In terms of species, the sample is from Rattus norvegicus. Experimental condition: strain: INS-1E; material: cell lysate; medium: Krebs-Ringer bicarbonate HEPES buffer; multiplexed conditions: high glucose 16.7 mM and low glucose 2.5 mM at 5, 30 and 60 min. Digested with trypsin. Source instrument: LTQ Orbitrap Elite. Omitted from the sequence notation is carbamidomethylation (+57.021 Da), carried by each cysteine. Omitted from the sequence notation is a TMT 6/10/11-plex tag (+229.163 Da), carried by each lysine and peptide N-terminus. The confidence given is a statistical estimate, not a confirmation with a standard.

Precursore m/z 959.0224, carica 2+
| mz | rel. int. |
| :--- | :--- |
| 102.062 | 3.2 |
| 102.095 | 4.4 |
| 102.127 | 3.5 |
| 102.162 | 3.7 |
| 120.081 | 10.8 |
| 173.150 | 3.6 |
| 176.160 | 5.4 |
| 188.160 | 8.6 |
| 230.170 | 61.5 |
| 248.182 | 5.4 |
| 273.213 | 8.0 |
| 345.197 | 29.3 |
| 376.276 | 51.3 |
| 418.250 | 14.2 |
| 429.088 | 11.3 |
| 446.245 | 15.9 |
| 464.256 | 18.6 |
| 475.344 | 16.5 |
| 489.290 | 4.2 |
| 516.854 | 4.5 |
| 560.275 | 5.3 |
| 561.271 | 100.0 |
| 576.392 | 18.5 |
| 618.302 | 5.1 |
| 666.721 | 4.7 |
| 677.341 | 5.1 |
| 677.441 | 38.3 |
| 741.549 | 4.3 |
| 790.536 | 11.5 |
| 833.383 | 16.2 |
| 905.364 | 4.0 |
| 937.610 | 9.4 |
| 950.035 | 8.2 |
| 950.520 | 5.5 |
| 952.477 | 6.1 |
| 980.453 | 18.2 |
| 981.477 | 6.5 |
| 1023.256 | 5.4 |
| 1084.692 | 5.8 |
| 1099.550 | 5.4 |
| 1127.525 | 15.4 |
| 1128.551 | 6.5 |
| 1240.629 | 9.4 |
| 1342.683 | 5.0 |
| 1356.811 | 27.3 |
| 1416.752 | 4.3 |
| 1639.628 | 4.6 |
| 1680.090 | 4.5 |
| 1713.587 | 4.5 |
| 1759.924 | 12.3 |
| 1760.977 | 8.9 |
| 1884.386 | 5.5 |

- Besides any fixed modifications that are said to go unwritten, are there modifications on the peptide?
  Yes, namely deamidation on N3.

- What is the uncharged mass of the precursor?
  1916.030 Da, which is the difference m/z − 1.00728 multiplied by 2.

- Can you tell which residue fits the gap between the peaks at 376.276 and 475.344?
  It works out to 99.068, which fits valine (V) (residue mass 99.068).

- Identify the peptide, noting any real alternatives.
  DTN[+0.9840]GSQFFITTVK
Confidence in the match: 99%
Next best: nothing close

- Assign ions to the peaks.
  immonium F 120.081, whole tag 230.170, b1 345.197, y1 376.276, a2 418.250, b2 446.245, y2 475.344, b3 561.271, y3 576.392, y4 677.441, b6 833.383, b7 980.453, b8 1127.525

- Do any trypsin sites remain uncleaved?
  The peptide contains none.

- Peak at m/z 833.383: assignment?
  The m/z 833.383 peak is b6, meaning the first 6 residues (DTNGSQ), charge 1+.

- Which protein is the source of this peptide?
  Peptidyl-prolyl cis-trans isomerase B (Ppib, P24368), residues 146 to 158.